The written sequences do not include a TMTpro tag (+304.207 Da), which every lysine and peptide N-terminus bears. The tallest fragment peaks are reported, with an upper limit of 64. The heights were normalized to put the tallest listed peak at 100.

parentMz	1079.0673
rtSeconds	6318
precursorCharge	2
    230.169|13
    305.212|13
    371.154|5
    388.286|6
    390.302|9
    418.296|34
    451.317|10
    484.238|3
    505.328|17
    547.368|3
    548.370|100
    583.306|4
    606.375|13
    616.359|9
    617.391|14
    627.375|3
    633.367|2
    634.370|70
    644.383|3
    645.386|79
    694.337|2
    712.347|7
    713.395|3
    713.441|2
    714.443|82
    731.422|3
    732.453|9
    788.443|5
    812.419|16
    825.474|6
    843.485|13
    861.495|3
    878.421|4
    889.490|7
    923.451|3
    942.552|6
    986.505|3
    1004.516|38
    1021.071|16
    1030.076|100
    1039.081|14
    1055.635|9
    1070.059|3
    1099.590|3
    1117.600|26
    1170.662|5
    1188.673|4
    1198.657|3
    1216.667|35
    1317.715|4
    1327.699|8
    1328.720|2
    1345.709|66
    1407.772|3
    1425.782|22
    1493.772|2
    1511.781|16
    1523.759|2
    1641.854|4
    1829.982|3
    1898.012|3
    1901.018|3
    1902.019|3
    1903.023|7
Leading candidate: LSEPGTDLVEPS(+79.97)PK
How sure: confident, 99%
Lower-ranked matches: none
Mods: phosphorylation on S12
Calculated mass: 2156.1263 Da
Cleavages seen: 12 of 13
Neutral mass: 2156.120 Da
Fragment ions: 548.370 = y2, 1030.076 = prec-H3PO4 2+, 714.443 = y4-H3PO4, 634.370 = b3, 1345.709 = b10, 1004.516 = b7, 1216.667 = b9, 418.296 = b1, 1117.600 = b8, 1425.782 = y11-H3PO4, 505.328 = b2, 812.419 = y4, 1511.781 = b12-H3PO4, 617.391 = y3-H3PO4, 843.485 = y5-H3PO4, 305.212 = intact tag, 606.375 = a3, 451.317 = y1, 1055.635 = y7-H3PO4, 616.359 = b3-H2O, 390.302 = a1, 1327.699 = b10-H2O, 889.490 = b6, 942.552 = y6-H3PO4, 1170.662 = y8-H3PO4, 788.443 = b5, 371.154 = int SEPG, 1317.715 = a10, 583.306 = int PGTDLV, 1188.673 = a9, 1641.854 = y13-H3PO4, 1198.657 = b9-H2O, 923.451 = y5-H2O, 484.238 = int PGTDL, 713.395 = y11-H3PO4 2+, 1099.590 = b8-H2O, 986.505 = b7-H2O, 861.495 = a6, 1070.059 = prec-H2O 2+, 731.422 = b4, 1523.759 = y11, 1328.720 = y10-H3PO4

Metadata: Sample conditions: fraction: 5. Digested with trypsin. Peptides were fragmented with HCD.